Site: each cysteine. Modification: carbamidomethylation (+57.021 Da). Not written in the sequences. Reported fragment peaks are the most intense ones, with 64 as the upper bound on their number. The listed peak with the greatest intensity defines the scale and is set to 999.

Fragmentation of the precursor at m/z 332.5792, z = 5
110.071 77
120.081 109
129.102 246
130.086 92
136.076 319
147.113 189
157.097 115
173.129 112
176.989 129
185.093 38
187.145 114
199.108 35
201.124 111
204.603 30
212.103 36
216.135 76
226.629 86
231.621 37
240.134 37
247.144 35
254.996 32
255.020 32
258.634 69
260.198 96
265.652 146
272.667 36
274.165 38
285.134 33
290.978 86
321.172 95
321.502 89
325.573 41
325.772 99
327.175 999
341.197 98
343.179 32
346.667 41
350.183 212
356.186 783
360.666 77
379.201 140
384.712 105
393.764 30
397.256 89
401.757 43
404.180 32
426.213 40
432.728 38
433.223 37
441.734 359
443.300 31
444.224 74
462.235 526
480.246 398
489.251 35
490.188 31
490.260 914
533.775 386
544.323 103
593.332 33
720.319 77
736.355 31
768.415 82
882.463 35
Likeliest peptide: KSYTISPNSHFHIK - very high
Calculated monoisotopic mass: 1657.8576 Da
Mass error: +1.2 ppm
Matched intensity: 79%
Backbone bonds with an ion: 12 of 13
From protein: Protocadherin beta-11 (PCDHB11, Q9Y5F2)
Protein positions: 168-181
Measured neutral mass: 1657.860 Da
Order taken from the database: K1-S2
Fragment ions: 110.071 immonium H | 120.081 immonium F | 129.102 y1-H2O+ | 130.086 y1-NH3+ | 136.076 immonium Y | 147.113 y1+ | 157.097 internal SP-CO | 173.129 internal IS-CO | 185.093 internal SP | 199.108 b2-NH3+ | 201.124 internal IS | 212.103 internal PN | 216.135 b2+ | 231.621 b4-H2O++ | 260.198 y2+ | 272.667 y4++ | 285.134 internal HF | 327.175 y8+++ | 341.197 y5++ | 356.186 y9+++ | 379.201 b3+ | 384.712 y6++ | 397.256 y3+ | 432.728 y7-H2O++ | 433.223 y7-NH3++ | 441.734 y7++ | 462.235 b4-H2O+ | 480.246 b4+ | 490.260 y8++ | 533.775 y9++ | 544.323 y4+ | 593.332 b5+ | 720.319 internal PNSHFH | 768.415 y6+ | 882.463 y7+

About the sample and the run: Taxon: Homo sapiens. These are HCD spectra.